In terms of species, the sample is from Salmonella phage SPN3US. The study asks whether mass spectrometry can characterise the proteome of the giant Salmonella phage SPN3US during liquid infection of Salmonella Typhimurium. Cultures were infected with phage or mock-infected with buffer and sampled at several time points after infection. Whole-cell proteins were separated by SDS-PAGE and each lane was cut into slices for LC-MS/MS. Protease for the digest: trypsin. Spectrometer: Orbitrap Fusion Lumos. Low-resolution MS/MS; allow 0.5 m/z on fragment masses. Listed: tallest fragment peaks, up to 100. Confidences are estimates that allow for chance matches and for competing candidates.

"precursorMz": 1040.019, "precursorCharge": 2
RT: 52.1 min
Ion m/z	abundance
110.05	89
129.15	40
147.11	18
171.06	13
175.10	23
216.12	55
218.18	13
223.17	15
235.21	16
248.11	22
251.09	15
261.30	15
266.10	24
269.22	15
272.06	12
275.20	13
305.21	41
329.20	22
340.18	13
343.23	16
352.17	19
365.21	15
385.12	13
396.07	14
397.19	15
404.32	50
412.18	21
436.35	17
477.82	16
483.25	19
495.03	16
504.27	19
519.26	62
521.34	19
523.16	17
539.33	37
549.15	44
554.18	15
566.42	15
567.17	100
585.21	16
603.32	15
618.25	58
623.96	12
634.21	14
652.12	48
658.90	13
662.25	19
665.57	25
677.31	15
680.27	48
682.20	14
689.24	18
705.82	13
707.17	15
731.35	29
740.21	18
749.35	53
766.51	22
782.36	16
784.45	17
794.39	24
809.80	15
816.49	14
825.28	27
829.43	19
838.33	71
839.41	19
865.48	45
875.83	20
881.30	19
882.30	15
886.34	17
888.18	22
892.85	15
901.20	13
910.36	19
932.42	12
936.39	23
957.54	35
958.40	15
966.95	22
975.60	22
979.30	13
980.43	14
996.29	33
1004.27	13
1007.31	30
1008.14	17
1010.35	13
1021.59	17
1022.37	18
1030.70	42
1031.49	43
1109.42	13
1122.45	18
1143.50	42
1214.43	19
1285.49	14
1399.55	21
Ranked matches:
1. SQLTHINAAGEAHMVDVSAK - 0.99
Modified residues: none; Formula: C87H143N27O30S; Matched intensity: 46%; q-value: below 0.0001; Residues whose order the peaks leave open: S1-Q2, T4-H5, G10-E11
Fragment matches: [(147.11, "y1 +K"), (218.18, "y2 +A"), (305.21, "y3 +S"), (404.32, "y4 +V"), (519.26, "y5 +D"), (618.25, "y6 +V"), (749.35, "y7 +M"), (886.34, "y8 +H"), (957.54, "y9 +A"), (1143.50, "y11 +GE"), (1214.43, "y12 +A"), (1285.49, "y13 +A"), (1399.55, "y14 +N"), (932.42, "y18++"), (216.12, "b2 +SQ"), (329.20, "b3 +L"), (567.17, "b5 +TH"), (680.27, "b6 +I"), (794.39, "b7 +N"), (865.48, "b8 +A"), (936.39, "b9 +A"), (1122.45, "b11 +GE"), (838.33, "b16++"), (129.15, "y1-H2O"), (412.18, "b4-H2O"), (662.25, "b6-H2O"), (731.35, "y7-H2O or b14++"), (1030.70, "prec-H2O++"), (110.05, "imm(H)"), (958.40, "y9 13C")]